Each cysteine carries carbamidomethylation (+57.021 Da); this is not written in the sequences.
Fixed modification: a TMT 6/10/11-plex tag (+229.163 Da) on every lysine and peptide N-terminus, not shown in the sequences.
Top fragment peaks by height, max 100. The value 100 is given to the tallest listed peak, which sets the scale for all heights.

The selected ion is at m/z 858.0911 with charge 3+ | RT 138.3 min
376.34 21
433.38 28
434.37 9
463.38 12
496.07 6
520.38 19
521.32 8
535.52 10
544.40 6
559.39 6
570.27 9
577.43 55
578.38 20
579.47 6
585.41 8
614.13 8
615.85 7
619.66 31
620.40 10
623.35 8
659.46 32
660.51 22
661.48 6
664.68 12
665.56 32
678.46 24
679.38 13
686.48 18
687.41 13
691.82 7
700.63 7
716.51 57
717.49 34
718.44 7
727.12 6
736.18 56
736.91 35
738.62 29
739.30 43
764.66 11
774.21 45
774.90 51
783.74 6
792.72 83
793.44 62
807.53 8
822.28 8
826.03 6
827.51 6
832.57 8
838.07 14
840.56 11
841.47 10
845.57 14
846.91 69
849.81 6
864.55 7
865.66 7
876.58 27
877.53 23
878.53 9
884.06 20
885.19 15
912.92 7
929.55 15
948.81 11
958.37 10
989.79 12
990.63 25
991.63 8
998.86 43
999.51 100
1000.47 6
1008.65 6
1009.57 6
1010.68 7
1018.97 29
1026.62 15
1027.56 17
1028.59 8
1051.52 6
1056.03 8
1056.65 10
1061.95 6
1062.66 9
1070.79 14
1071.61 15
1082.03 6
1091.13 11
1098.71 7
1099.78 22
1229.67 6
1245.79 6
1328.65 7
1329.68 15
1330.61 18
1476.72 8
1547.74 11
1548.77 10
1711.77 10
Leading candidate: SAFEGYNACVFAYGQTGSGK (prob. 0.99)
Theoretical neutral mass: 2571.2470 Da | Precursor mass error: +1.7 ppm | Cleavages seen: 10 of 19 | Protein match: Kinesin-like protein KIF16B (KIF16B, Q96L93) | Protein's organism: Homo sapiens
Annotated peaks: 577.43 y4; 774.21 b12 2+; 998.86 b16 2+; 738.62 b11 2+; 433.38 y2; 678.46 y5; 376.34 y1; 578.38 y4 13C; 884.06 b14 2+; 520.38 y3; 1026.62 y8; 1070.79 b18 2+; 679.38 y5 13C; 989.79 b16-H2O 2+; 535.52 b3 or b8 2+; 434.37 y2 13C; 521.32 y3 13C; 1010.68 y17-H2O 2+; 1328.65 b10; 559.39 y4-H2O; 1008.65 y8-H2O; 1229.67 b9; 1051.52 b8-H2O

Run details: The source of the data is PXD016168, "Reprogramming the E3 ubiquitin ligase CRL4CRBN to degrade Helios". This sample is of Homo sapiens origin. Sample details: run type: fraction series; strain: Jurkat; material: cells; health: T-cell acute lymphoblastic leukemia cell line; time: 4 hours; tmt channels: vehicle (DMSO) x3, ALV1 1 µM, ALV2 1 µM; fraction: 11. The protease used was trypsin. Tandem mass spectra were obtained on Orbitrap Fusion Lumos by means of CID fragmentation. Fragment m/z values are accurate only to about 0.5.